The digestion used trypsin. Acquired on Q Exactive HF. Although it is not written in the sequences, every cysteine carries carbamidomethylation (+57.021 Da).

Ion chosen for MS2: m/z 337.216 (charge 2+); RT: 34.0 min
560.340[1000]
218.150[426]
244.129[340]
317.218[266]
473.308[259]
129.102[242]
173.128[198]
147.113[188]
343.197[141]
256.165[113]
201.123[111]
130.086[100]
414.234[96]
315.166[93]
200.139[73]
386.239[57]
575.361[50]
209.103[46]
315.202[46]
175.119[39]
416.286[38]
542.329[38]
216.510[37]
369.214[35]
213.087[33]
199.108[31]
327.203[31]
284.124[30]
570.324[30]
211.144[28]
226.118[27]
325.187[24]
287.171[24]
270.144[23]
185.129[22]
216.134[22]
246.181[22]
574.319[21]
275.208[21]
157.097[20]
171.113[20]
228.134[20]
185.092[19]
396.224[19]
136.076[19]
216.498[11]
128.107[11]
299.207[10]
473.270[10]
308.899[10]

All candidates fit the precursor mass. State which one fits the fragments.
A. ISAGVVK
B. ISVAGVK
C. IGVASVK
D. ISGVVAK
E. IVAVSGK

D. A count of matched b and y ions gives 5 for A, 5 for B, 4 for C, 7 for D and 2 for E.

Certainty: 99%
Peak annotations: 129.10 y1-H2O | 130.09 y1-NH3 | 147.11 y1 | 157.10 int(GV) | 171.11 int(VA) | 173.13 a2 | 200.14 y2-H2O | 201.12 b2 | 218.15 y2 | 226.12 int(SGV-H2O) | 244.13 int(SGV) | 256.17 int(GVV) | 299.21 y3-H2O | 317.22 y3 | 327.20 int(GVVA) | 343.20 int(SGVV) | 416.29 y4 | 473.31 y5 | 542.33 y6-H2O | 560.34 y6